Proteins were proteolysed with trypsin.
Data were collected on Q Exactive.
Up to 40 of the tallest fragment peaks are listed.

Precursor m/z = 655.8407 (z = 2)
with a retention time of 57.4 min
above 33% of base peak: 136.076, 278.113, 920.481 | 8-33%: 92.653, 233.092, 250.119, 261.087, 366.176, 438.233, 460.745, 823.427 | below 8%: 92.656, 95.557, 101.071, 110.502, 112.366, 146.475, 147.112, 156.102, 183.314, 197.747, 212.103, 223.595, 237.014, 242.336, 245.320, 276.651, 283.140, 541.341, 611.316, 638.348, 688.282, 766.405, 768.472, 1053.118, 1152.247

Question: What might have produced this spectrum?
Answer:
  YNIPGGATVQYK (99%)

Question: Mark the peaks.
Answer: b2 at 278.11, Y immonium at 136.08, y9 at 920.48, y9(2+) at 460.75, b2-NH3 at 261.09, a2 at 250.12, y8 at 823.43, y3 at 438.23, y7 at 766.41, y5 at 638.35, int PGGA at 283.14, y1 at 147.11, int PGG at 212.10, Q immonium at 101.07

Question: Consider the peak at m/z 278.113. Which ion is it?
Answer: It is b2 at m/z 278.113: the first 2 residues (YN), charge 1+.

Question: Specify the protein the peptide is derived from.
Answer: peptidylprolyl isomerase (FKBP4, A0A671VNT5), residues 231 to 242.